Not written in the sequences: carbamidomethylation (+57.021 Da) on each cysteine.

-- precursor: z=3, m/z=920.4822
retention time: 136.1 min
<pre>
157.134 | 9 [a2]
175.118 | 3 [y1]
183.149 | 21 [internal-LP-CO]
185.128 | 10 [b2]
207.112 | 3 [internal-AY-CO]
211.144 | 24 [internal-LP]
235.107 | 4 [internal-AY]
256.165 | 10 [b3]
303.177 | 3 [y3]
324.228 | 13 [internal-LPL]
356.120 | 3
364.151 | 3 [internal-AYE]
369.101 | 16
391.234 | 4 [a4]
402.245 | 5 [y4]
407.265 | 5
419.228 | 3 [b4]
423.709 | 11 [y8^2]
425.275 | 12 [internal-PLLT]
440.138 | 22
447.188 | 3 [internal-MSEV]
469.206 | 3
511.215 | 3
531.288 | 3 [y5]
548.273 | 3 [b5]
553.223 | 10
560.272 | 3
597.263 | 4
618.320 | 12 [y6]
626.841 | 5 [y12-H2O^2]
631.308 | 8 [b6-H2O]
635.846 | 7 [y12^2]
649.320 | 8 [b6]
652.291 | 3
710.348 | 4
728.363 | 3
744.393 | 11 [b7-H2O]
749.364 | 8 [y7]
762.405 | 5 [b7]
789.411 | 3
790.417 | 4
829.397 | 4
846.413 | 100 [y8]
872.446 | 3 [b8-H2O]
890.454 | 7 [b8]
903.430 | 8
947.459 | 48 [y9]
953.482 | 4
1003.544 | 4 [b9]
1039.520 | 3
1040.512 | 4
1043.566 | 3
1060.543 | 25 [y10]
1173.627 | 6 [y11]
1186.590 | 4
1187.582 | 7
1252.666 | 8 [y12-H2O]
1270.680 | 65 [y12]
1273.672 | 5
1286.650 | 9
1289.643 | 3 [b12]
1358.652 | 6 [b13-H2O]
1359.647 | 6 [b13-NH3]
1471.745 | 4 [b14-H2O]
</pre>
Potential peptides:
#1 AIAYETIQLDNGSLPLLTPMSEVAGR, 99%
Formula: C121H199N31O40S; Bonds covered: 20 of 25; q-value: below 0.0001; Stretches of unproven order: A1-I2, D10-G12, S13-L14, A24-G25

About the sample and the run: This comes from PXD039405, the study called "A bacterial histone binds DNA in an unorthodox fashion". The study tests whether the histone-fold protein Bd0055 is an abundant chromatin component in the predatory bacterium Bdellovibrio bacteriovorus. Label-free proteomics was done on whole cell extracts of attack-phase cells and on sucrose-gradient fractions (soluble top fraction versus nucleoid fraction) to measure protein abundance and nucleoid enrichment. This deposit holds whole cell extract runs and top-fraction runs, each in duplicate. The sample: organism: Bdellovibrio bacteriovorus; material: cells; extract: whole cell extract; method: Q Exactive, HCD, 120 min gradient. The enzyme used for digestion was trypsin. Peptide fragmentation: HCD.